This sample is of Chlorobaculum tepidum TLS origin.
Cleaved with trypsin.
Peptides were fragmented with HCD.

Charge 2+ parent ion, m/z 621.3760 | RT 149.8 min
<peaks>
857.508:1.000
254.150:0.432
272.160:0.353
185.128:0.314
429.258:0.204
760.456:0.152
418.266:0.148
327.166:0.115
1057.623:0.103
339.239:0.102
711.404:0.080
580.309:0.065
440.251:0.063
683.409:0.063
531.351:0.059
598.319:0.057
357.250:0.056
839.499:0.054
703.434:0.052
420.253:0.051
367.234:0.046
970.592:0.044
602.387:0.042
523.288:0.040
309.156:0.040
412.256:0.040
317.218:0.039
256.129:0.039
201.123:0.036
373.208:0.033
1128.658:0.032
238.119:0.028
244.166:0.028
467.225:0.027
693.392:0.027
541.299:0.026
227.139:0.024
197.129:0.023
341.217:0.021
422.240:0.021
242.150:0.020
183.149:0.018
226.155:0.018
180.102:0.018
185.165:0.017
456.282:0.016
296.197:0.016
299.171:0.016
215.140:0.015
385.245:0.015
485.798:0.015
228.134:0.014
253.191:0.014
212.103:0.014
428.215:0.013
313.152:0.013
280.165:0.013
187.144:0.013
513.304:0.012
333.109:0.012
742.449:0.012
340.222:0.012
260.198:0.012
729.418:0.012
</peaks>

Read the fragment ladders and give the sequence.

Given a precursor m/z of 621.3760 and a charge of 2+, the neutral mass equals 1240.737 Da.

y series (read from the C-terminus; start 19.018, water plus a proton):
y2 260.198: +241.180 = a gap consistent with K + L/I
y3 317.218: +57.020 = G
y4 418.266: +101.048 = T
y5 531.351: +113.085 = L/I
y6 602.387: +71.036 = A
y7 703.434: +101.047 = T
y8 760.456: +57.022 = G
y9 857.508: +97.052 = P
y10 970.592: +113.084 = L/I
y11 1057.623: +87.031 = S
y12 1128.658: +71.035 = A
Step from the final y ion to the whole peptide (MH+): 113.09 = L/I

b-ion ladder, read starting at the N-terminus, from a single proton (1.007):
b2 185.128: +184.121 = a gap consistent with A + L/I
b3 272.160: +87.032 = S
b4 385.245: +113.085 = L/I
b? 711.404: +326.159 = an open gap

That gives LASLPGTALTG[241.180]; these steps do not settle the rest. Read L as L or I.

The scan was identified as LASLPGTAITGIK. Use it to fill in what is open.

IK weighs 241.179, for the gap of 241.180.
Calculated mass 1240.739 Da; observed 1240.737 Da.

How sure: confident, 99%
What each peak is: 857.508 is y9; 254.150 is b3-H2O; 272.160 is b3; 185.128 is b2; 429.258 is y9^2+; 760.456 is y8; 418.266 is y4; 327.166 is internal PGTA; 1057.623 is y11; 711.404 is b8; 440.251 is internal PGTAI; 683.409 is a8; 531.351 is y5; 357.250 is a4; 839.499 is y9-H2O; 703.434 is y7; 420.253 is y9-H2O^2+; 367.234 is b4-H2O; 970.592 is y10; 602.387 is y6; 317.218 is y3; 256.129 is internal PGT; 201.123 is internal SL; 1128.658 is y12; 238.119 is internal PGT-H2O; 244.166 is a3; 693.392 is b8-H2O; 541.299 is internal PGTAIT; 197.129 is internal IT-H2O; 215.140 is internal IT; 385.245 is b4; 485.798 is y10^2+; 187.144 is internal IT-CO; 742.449 is y8-H2O; 260.198 is y2